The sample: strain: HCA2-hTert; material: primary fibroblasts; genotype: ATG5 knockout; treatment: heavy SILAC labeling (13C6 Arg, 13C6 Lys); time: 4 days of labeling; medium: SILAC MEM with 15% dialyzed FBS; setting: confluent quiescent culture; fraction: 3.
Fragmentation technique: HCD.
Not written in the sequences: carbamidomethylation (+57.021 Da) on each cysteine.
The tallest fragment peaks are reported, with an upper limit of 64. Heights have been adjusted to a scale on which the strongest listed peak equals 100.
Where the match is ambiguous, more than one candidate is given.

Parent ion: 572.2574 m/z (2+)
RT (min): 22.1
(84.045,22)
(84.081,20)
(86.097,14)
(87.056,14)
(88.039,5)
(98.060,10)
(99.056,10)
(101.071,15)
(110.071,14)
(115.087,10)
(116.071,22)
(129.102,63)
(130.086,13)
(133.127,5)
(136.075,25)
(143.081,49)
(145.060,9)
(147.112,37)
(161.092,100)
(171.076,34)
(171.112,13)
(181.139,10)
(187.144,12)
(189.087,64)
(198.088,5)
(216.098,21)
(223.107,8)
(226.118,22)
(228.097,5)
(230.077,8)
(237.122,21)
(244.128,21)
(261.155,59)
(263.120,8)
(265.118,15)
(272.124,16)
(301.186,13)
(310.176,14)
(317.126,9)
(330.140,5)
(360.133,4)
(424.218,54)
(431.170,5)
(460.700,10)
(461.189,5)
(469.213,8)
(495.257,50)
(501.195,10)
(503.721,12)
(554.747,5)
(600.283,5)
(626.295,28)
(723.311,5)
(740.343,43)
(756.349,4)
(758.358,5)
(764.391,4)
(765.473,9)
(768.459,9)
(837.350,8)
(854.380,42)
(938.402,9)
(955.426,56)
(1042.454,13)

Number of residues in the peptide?
A total of 10 residues.

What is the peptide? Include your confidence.
TSTNNMAYNK
Match confidence: high, 99%

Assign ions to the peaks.
a2 = 161.092; b2 = 189.087; y1-H2O = 129.102; y2 = 261.155; y8 = 955.426; y3 = 424.218; y4 = 495.257; y6 = 740.343; y7 = 854.380; y1 = 147.112; b2-H2O = 171.076; y5 = 626.295; immonium Y = 136.075; internal TN = 216.098; y2-NH3 = 244.128; immonium K-NH3 = 84.081; b3-H2O = 272.124; immonium N = 87.056; y1-NH3 = 130.086; y9 = 1042.454; b5-NH3 = 501.195; internal NMA = 317.126; y8-NH3 = 938.402; y8-H2O^2+ = 469.213; y7-NH3 = 837.350; internal TN-H2O = 198.088; y6-NH3 = 723.311; internal TNN = 330.140; internal NNMA = 431.170; internal NNM = 360.133